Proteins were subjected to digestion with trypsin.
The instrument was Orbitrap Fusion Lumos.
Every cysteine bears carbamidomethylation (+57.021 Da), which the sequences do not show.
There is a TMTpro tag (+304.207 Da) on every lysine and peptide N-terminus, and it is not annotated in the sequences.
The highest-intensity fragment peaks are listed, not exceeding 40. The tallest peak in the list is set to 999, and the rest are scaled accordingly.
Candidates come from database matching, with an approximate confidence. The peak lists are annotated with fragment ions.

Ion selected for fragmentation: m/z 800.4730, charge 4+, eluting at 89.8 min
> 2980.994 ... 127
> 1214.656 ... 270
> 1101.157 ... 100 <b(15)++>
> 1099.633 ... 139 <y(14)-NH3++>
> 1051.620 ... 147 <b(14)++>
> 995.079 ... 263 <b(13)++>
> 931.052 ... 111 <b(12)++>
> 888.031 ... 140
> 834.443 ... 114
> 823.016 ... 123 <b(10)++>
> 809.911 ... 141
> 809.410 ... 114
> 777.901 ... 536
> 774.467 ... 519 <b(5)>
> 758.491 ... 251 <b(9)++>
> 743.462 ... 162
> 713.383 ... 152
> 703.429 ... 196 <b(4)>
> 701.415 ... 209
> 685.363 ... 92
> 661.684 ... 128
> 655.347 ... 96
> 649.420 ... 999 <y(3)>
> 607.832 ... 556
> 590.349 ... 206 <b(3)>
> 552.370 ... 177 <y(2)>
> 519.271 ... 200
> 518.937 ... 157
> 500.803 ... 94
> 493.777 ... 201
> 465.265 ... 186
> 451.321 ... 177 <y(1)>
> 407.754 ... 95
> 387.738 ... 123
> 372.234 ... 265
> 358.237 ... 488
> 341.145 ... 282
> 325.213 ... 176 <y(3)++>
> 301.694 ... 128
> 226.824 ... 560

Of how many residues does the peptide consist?
It has 21 residues.

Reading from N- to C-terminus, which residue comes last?
That is lysine (K).

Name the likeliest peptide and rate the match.
GVEIAPLVKEESQLVFAMPTK
Conf.: secure, 99%

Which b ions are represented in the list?
b3, b4, b5, b9, b10, b12, b13, b14 and b15.

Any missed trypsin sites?
1 skipped, after K9.

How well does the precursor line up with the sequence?
The theoretical value, m/z 800.4712, yields a relative error of +2.3 ppm.

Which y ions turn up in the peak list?
y1, y2 and y3.